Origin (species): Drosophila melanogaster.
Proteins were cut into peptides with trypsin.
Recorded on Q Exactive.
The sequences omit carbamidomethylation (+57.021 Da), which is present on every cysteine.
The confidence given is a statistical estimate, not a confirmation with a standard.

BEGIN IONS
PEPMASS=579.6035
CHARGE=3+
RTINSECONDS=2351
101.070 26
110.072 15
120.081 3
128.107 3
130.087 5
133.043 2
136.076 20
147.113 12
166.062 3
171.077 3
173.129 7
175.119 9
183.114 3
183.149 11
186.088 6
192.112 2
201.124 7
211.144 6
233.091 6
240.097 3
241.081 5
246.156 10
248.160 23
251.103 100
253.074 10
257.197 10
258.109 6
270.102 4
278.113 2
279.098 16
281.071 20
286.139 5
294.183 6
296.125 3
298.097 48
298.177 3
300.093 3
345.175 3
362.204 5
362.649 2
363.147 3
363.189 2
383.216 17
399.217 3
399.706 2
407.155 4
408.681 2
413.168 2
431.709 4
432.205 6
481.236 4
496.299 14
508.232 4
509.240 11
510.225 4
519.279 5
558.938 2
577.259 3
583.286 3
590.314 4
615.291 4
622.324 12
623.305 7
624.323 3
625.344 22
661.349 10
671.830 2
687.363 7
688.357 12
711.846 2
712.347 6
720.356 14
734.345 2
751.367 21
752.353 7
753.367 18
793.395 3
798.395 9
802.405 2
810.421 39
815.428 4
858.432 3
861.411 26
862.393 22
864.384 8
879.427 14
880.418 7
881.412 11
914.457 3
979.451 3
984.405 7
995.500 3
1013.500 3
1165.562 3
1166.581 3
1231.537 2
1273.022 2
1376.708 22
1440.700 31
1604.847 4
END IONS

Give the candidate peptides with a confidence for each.
CHPISM(ox)GQGQEIHAR
Confidence: 0.99

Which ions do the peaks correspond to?
immonium Q	101.070
immonium H	110.072
a1	133.043
y1	175.119
y3^2+	192.112
y2	246.156
a2	270.102
b2	298.097
int(PIS)	298.177
b6-H2O^2+	362.649
y3	383.216
y4	496.299
b4	508.232
b5-H2O	577.259
y11-CH4SO^2+	583.286
y11^2+	615.291
y5	625.344
y12^2+	671.830
y13-CH4SO^2+	688.357
y13-NH3^2+	711.846
y13^2+	720.356
y7-NH3	793.395
y7	810.421
b9	984.405
y9	995.500
Further peaks fit a co-eluting peptide: DYQELM(ox)NTK (2+), giving y1 147.113, y2 248.160, b2 279.098, y3 362.204, b3 407.155, y4 509.240, y5 622.324, y6 751.367, y7 879.427